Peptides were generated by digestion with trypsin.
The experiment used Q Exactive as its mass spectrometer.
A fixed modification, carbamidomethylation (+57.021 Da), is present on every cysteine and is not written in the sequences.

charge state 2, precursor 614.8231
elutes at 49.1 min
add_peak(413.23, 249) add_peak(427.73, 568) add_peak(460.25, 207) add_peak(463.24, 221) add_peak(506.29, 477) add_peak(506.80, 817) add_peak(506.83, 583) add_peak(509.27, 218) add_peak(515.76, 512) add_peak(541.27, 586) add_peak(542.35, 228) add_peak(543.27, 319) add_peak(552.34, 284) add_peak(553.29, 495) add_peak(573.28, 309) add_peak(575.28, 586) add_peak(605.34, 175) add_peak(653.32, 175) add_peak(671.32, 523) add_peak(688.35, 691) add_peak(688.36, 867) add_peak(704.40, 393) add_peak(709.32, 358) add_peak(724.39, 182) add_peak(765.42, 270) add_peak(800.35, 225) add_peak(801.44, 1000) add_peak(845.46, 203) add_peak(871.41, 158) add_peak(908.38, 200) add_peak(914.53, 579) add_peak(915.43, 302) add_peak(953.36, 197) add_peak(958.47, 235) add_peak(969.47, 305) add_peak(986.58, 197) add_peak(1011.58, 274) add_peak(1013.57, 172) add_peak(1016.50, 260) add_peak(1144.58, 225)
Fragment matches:
y4: 460.25
y5: 575.28
y6: 688.36
y7: 801.44
y8: 914.53
y9: 1011.58
y9(2+): 506.29
b5: 541.27
int. PLLLD: 552.34
Proposed sequence: GCPLLLDDVAR
Match confidence: very high, 99%
Close rivals: n/a
Mods: only the fixed ones | Share of listed intensity explained: 33% | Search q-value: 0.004 | Measured neutral mass: 1227.632 Da | Order taken from the database: G1-C2, D8-R11